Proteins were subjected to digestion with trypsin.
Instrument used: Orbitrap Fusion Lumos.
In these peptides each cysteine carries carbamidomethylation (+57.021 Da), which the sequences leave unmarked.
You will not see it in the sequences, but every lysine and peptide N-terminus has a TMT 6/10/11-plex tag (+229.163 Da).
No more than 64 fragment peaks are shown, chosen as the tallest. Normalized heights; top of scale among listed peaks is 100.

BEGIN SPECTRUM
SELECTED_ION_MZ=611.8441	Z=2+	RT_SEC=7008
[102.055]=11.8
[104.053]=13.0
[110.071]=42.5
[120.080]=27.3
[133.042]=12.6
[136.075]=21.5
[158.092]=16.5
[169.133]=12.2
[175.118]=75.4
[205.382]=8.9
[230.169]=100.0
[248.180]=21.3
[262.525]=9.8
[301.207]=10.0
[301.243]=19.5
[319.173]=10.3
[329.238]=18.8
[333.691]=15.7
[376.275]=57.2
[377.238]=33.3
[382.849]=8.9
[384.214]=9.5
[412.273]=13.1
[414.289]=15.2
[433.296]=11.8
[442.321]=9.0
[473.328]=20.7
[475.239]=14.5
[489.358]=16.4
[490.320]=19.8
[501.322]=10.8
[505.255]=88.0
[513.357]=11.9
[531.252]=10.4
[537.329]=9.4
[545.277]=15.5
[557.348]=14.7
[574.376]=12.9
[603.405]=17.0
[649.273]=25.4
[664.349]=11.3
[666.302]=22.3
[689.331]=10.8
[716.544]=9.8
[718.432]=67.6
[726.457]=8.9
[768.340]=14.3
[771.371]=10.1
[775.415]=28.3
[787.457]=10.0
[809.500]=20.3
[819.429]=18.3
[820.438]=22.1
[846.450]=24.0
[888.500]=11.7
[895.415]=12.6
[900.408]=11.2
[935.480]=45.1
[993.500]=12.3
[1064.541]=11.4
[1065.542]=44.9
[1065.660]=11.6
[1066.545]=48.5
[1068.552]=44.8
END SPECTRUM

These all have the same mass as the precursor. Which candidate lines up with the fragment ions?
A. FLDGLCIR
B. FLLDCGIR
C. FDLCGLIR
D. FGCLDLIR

The answer is B.

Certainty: 0.98
Marked peaks:
230.17 → whole tag
505.26 → y4
175.12 → y1
718.43 → b4
935.48 → b6
377.24 → b1
120.08 → immonium F
846.45 → y7
490.32 → b2
603.41 → b3
158.09 → y1-NH3
133.04 → immonium C(cam)